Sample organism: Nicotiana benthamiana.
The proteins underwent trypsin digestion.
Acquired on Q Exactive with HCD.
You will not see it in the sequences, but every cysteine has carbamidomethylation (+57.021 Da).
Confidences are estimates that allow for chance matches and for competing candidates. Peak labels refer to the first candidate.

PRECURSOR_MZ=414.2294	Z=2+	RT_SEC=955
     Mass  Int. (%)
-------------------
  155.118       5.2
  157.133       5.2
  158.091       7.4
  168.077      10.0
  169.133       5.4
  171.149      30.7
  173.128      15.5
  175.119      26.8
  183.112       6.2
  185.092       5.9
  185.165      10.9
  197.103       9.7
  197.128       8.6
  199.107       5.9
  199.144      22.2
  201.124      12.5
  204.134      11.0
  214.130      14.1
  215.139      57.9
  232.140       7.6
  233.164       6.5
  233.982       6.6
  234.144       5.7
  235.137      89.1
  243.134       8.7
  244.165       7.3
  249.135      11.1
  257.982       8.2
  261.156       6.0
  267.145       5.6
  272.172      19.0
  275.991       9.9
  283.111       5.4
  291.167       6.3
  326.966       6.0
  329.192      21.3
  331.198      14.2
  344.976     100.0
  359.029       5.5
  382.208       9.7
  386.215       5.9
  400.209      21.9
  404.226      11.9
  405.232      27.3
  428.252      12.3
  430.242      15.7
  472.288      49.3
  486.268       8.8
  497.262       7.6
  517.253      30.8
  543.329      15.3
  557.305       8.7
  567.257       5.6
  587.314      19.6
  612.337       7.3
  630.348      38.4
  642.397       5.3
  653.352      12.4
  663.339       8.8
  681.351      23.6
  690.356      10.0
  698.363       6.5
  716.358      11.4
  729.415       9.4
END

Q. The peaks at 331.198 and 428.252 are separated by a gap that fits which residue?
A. The residue mass of proline (P) is 97.053, which matches the gap of 97.054.

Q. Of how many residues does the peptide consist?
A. 7 residues.

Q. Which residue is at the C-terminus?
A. K, lysine.

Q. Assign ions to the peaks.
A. {"234.14": "y2 +SK", "331.20": "y3 +P", "428.25": "y4 +P", "214.13": "b2 +GR", "400.21": "b3 +W", "497.26": "b4 +P", "249.14": "b4++", "681.35": "b6 +PS", "197.10": "b2-NH3", "663.34": "b6-H2O", "653.35": "a6"}

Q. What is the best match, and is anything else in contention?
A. GRWPPSK 98%
Further peaks fit a co-eluting peptide: QGVLTPGR/2 at m/z 414.24, with y1 175.12, y2 232.14, y3 329.19, y4 430.24, y5 543.33, y6 642.40